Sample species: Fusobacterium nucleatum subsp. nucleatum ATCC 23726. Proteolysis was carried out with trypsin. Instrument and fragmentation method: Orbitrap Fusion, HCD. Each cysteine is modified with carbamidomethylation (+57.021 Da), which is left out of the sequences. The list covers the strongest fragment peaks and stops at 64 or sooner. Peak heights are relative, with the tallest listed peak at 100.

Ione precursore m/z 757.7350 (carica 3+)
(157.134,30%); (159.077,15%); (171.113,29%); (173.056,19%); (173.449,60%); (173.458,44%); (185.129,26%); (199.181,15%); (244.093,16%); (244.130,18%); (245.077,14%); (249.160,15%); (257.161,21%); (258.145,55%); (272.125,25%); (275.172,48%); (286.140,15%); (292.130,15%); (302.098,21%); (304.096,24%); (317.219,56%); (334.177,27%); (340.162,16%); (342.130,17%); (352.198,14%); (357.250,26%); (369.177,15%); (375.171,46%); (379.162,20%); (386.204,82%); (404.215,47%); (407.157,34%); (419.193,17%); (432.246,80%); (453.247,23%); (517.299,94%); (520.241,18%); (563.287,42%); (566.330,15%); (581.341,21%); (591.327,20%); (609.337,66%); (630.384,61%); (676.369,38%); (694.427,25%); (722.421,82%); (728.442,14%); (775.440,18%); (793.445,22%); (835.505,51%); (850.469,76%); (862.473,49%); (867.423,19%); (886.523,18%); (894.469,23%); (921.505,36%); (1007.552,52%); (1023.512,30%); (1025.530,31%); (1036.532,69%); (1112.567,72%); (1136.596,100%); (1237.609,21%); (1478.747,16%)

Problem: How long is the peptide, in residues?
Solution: 21 residues in total.

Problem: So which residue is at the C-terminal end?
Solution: Lysine, symbol K.

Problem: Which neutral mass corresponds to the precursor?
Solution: It is 2270.183 Da, since (m/z − 1.00728) × 3 gives that value.

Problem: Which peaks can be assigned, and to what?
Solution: 1136.596 is b11; 517.299 is y4; 722.421 is b7; 386.204 is y3-H2O; 850.469 is y7; 1036.532 is y9; 609.337 is b6; 630.384 is y5; 258.145 is y2-NH3; 1007.552 is b10; 835.505 is b8; 275.172 is y2; 404.215 is y3; 921.505 is y8; 407.157 is int(DAGY); 171.113 is b2; 334.177 is int(GYI); 694.427 is a7; 453.247 is int(TTHL); 793.445 is y6; 581.341 is a6; 302.098 is int(GDE); 257.161 is y2-H2O; 591.327 is b6-H2O; 173.056 is int(GD); 775.440 is y6-H2O; 244.093 is int(DAG); 1478.747 is b15; 340.162 is int(TTH); 286.140 is int(IGD); 292.130 is int(AGY); 352.198 is int(THL); 245.077 is int(DE)

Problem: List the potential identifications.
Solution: IGVTTHLIGDEVDAGYIIEQK
Confidence in the match: high, 99%

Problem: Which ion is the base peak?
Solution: The peak at m/z 1136.596 is the ion b11, which here means the first 11 residues (IGVTTHLIGDE), charge 1+.

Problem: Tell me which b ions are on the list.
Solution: b2, b6, b7, b8, b10, b11 and b15.